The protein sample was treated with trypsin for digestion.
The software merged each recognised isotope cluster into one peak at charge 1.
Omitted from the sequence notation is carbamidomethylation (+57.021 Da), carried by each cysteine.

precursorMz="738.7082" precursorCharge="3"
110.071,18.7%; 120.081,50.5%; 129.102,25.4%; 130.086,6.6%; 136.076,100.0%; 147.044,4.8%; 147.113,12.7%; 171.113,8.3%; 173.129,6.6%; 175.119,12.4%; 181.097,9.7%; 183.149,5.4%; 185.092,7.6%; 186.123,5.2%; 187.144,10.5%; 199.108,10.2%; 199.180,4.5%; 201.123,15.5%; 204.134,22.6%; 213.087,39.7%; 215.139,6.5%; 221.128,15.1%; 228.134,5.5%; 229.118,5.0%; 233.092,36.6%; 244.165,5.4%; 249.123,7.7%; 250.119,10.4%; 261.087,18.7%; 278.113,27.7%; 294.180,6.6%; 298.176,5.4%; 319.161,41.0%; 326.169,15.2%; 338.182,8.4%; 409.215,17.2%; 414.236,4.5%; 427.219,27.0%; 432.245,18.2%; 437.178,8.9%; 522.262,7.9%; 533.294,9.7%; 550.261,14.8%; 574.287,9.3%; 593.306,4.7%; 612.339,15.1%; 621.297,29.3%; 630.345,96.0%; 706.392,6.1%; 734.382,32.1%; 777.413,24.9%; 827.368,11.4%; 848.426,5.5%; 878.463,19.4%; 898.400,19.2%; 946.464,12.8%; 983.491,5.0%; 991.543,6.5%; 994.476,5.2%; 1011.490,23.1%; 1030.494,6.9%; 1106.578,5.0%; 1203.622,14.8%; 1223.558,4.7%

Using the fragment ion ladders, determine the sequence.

For precursor m/z 738.7082 and charge 3+: neutral mass 2213.103 Da.

Reading from the C-terminal end, the y series starts at water plus a proton (19.018):
y1 147.113: +128.095 = K
y2 204.134: +57.021 = G
y3 319.161: +115.027 = tentatively D
y4 432.245: +113.084 = L/I
y5 533.294: +101.049 = T
y6 630.345: +97.051 = P
y7 777.413: +147.068 = F
y8 878.463: +101.050 = T
y9 991.543: +113.080 = L/I
y10 1106.578: +115.035 = D
y11 1203.622: +97.044 = P
Beyond the last y ion, up to the whole peptide (MH+): 1010.49 = a gap of unknown composition

Starting from a proton (1.007), the b series reads from the N-terminus:
b2 278.113: +277.106 = a mass that would fit N + Y
b? 827.368: +549.255 = a gap of unknown composition
b? 898.400: +71.032 = A
b? 1011.490: +113.090 = L/I
b? 1223.558: +212.068 = a mass that would fit D + P

Result: [277.106 Da][549.255 Da]ALPDLTFPTL[115.027 Da]GK, incomplete where a mass is shown. I and L are not distinguished.

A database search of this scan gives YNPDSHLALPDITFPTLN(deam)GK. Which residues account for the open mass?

YN weighs 277.106, for the gap of 277.106.
PDSHL weighs 549.255, for the gap of 549.255.
N(deam) weighs 115.027, for the gap of 115.027.
Whole peptide: calculated 2213.100 Da, measured 2213.103.

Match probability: 99%
Ions assigned:
136.08	imm(Y)
630.35	y6+
120.08	imm(F)
319.16	y3+
213.09	int(PD)
621.30	int(PDSHLA)
278.11	b2+
427.22	int(PDIT)
129.10	y1-H2O+
777.41	y7+
1011.49	b9+
204.13	y2+
878.46	y8+
898.40	b8+
261.09	b2-NH3+
110.07	imm(H)
432.25	y4+
201.12	int(DI-CO)
326.17	int(LPD)
612.34	y6-H2O+
221.13	int(TF-CO)
1203.62	y11+
550.26	int(PDSHL)
147.11	y1+
827.37	b7+
187.14	int(IT-CO)
250.12	a2+
199.11	int(PT)
181.10	int(PT-H2O)
533.29	y5+
574.29	int(PDITF)
437.18	int(PDSH)
338.18	int(SHL)
171.11	int(PT-CO)
249.12	int(TF)
185.09	int(PD-CO)
130.09	y1-NH3+
991.54	y9+
215.14	int(IT)
186.12	y2-H2O+
983.49	a9+
1106.58	y10+
229.12	int(DI)
593.31	y11-H2O++
1223.56	b11+
414.24	y4-H2O+